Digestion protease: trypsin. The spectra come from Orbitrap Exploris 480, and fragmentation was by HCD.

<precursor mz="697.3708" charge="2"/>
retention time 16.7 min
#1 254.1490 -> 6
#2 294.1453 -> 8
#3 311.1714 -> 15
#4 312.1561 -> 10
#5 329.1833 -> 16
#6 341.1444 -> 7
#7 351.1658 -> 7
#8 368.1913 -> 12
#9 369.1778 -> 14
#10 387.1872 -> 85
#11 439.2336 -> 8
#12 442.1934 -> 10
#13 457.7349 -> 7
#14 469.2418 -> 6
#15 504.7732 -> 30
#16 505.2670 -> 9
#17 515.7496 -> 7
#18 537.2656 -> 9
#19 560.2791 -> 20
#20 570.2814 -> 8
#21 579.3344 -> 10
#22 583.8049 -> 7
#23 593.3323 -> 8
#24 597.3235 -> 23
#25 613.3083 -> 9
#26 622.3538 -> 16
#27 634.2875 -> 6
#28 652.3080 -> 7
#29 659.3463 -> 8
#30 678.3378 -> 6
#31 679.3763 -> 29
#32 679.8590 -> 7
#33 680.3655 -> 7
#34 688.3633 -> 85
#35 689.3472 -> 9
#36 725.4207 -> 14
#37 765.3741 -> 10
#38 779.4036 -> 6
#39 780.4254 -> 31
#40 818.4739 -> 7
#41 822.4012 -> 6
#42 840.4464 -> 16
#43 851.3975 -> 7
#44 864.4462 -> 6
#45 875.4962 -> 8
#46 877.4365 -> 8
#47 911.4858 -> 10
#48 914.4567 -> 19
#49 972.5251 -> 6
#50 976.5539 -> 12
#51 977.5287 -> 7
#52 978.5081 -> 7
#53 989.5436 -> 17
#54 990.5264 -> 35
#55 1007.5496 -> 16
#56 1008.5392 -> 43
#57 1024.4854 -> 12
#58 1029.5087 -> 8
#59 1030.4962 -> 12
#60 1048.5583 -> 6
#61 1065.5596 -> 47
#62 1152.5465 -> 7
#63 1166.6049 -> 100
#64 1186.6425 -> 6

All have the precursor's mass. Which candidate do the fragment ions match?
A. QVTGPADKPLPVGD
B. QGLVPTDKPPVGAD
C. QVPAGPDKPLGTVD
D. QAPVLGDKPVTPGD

Chosen: A (QVTGPADKPLPVGD).

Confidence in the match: 0.99
Peak labels: 254.1490 internal-PVG, 311.1714 b3-H2O, 312.1561 b3-NH3, 329.1833 b3, 341.1444 internal-GPAD, 368.1913 b4-H2O, 369.1778 b4-NH3, 387.1872 y4, 504.7732 y10^2, 537.2656 b6-NH3, 583.8049 y12^2, 593.3323 b12-H2O^2, 597.3235 y6, 622.3538 internal-PADKPL, 688.3633 precursor-H2O^2, 725.4207 y7, 779.4036 b8-H2O, 840.4464 y8, 877.4365 b9-NH3, 911.4858 y9, 989.5436 b10-H2O, 990.5264 b10-NH3, 1007.5496 b10, 1008.5392 y10, 1065.5596 y11, 1166.6049 y12, 1186.6425 b12-NH3